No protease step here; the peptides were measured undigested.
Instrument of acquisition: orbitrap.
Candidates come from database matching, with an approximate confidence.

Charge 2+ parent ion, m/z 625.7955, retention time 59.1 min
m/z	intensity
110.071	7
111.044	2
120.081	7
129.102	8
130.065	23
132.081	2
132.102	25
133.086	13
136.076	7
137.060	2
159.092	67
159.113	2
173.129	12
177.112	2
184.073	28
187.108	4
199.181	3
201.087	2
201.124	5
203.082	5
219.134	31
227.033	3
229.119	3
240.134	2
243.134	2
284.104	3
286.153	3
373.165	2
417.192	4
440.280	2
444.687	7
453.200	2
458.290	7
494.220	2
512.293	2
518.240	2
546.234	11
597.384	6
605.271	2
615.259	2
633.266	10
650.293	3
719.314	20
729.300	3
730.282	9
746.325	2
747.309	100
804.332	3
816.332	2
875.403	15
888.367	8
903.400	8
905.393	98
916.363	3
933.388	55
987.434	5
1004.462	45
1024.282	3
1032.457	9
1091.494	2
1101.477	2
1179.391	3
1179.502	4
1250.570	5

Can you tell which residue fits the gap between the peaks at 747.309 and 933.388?
The spacing comes out at 186.079. That corresponds to tryptophan (W), residue mass 186.079.

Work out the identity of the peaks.
132.102: y1 | 219.134: y2 | 286.153: b2 | 417.192: b3 | 546.234: b4 | 633.266: b5 | 747.309: b6 | 933.388: b7 | 1032.457: b8 | 201.124: y2-H2O | 615.259: b5-H2O | 729.300: b6-H2O | 730.282: b6-NH3 | 916.363: b7-NH3 | 1101.477: b9-H2O | 518.240: a4 | 605.271: a5 | 719.314: a6 | 905.393: a7 | 1004.462: a8 | 159.113: int VS-CO | 187.108: int VS | 159.092: Imm-W

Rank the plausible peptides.
REMESNWVSL (near certain)

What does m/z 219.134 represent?
For m/z 219.134, the assignment is y2: the last 2 residues (SL), charge 1+.

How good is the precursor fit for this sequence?
theoretical_mz=625.7953; error=+0.3 ppm.

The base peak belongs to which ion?
Ion b6 is the peak at m/z 747.309: the first 6 residues (REMESN), charge 1+.

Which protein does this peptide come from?
Pre-mRNA-splicing factor SPF27 (BCAS2, O75934), residues 179 to 188.